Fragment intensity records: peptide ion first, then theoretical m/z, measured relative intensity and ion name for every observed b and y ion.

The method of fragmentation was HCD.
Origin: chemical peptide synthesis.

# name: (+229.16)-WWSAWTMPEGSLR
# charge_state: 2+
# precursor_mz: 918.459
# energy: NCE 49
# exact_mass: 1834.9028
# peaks
175.119;99% "y(1)"
288.203;13% "y(2)"
375.235;6% "y(3)"
416.250;100% "b(1)"
432.257;52% "y(4)"
561.299;4% "y(5)"
602.329;29% "b(2)"
658.352;17% "y(6)"
689.361;39% "b(3)"
760.398;27% "b(4)"
789.392;7% "y(7)"
890.440;5% "y(8)"
946.477;6% "b(5)"
1047.525;4% "b(6)"
1076.519;2% "y(9)"
1147.556;3% "y(10)"
1234.589;3% "y(11)"
1420.668;2% "y(12)"

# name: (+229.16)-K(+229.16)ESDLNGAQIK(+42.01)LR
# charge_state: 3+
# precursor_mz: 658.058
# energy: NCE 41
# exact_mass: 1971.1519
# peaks
175.119;40% "y(1)"
288.203;7% "y(2)"
294.218;6% "b(1) 2+"
358.739;13% "b(2) 2+"
402.255;4% "b(3) 2+"
458.309;12% "y(3)"
459.768;100% "b(4) 2+"
516.310;10% "b(5) 2+"
571.393;10% "y(4)"
573.332;17% "b(6) 2+"
587.428;8% "b(1)"
601.843;32% "b(7) 2+"
628.852;6% "y(11) 2+"
637.361;29% "b(8) 2+"
699.451;9% "y(5)"
701.391;20% "b(9) 2+"
716.471;3% "b(2)"
757.933;3% "b(10) 2+"
770.488;7% "y(6)"
827.510;18% "y(7)"
899.527;4% "b(12) 2+"
918.530;9% "b(4)"
941.553;15% "y(8)"
1054.637;20% "y(9)"
1169.664;3% "y(10)"
1256.696;7% "y(11)"
1273.715;3% "b(8)"
1385.738;4% "y(12)"

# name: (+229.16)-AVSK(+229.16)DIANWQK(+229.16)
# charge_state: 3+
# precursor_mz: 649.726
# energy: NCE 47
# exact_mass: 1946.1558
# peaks
301.207;88% "b(1)"
376.276;60% "y(1)"
400.276;45% "b(2)"
422.786;5% "b(4) 2+"
480.300;100% "b(5) 2+"
487.308;35% "b(3)"
504.334;46% "y(2)"
536.842;15% "b(6) 2+"
572.361;13% "b(7) 2+"
629.382;16% "b(8) 2+"
690.414;18% "y(3)"
774.451;2% "y(9) 2+"
786.451;2% "b(10) 2+"
804.457;26% "y(4)"
875.494;7% "y(5)"
959.593;18% "b(5)"
988.578;6% "y(6)"
1072.677;2% "b(6)"
1103.605;4% "y(7)"
1257.757;3% "b(8)"

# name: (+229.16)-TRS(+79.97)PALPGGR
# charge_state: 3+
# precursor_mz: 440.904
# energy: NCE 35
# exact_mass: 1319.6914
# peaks
175.119;28% "y(1)"
193.611;16% "y(4) 2+"
232.140;3% "y(2)"
244.163;38% "b(2) 2+"
289.162;6% "y(3)"
327.662;81% "b(3) 2+"
331.218;3% "b(1)"
334.198;5% "y(7) 2+"
386.215;81% "y(4)"
411.707;20% "b(5) 2+"
468.249;11% "b(6) 2+"
487.319;2% "b(2)"
499.299;20% "y(5)"
570.336;7% "y(6)"
573.797;2% "b(9) 2+"
667.389;100% "y(7)"

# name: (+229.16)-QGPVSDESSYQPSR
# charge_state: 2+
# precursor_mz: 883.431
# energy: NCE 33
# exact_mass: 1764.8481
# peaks
175.119;19% "y(1)"
262.151;1% "y(2)"
358.229;100% "b(1)"
359.204;32% "y(3)"
415.250;41% "b(2)"
487.262;8% "y(4)"
512.303;2% "b(3)"
611.371;20% "b(4)"
650.326;5% "y(5)"
676.310;1% "y(12) 2+"
698.403;8% "b(5)"
704.821;1% "y(13) 2+"
737.358;5% "y(6)"
813.430;45% "b(6)"
824.390;24% "y(7)"
942.473;14% "b(7)"
953.432;48% "y(8)"
1029.505;5% "b(8)"
1068.459;7% "y(9)"
1116.537;9% "b(9)"
1155.491;12% "y(10)"
1254.560;2% "y(11)"
1279.600;6% "b(10)"
1351.612;14% "y(12)"
1407.659;15% "b(11)"
1408.634;38% "y(13)"
1591.744;3% "b(13)"

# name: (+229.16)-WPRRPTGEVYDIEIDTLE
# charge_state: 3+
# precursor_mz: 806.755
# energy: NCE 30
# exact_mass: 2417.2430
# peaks
148.060;24% "y(1)"
261.145;32% "y(2)"
362.192;3% "y(3)"
477.219;3% "y(4)"
605.338;8% "b(8) 2+"
736.404;8% "b(10) 2+"
793.917;86% "b(11) 2+"
850.460;19% "b(12) 2+"
914.981;100% "b(13) 2+"
971.523;19% "b(14) 2+"
1029.036;78% "b(15) 2+"
1079.560;32% "b(16) 2+"
1136.102;5% "b(17) 2+"

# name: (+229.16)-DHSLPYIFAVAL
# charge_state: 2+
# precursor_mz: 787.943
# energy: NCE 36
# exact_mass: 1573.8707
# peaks
132.102;2% "y(1)"
203.139;5% "y(2)"
345.197;4% "b(1)"
471.748;100% "b(6) 2+"
482.256;6% "b(2)"
528.290;60% "b(7) 2+"
569.288;17% "b(3)"
601.824;18% "b(8) 2+"
637.343;5% "b(9) 2+"
682.372;86% "b(4)"
779.425;3% "b(5)"
942.488;21% "b(6)"
1055.572;11% "b(7)"
1202.641;2% "b(8)"
1273.678;2% "b(9)"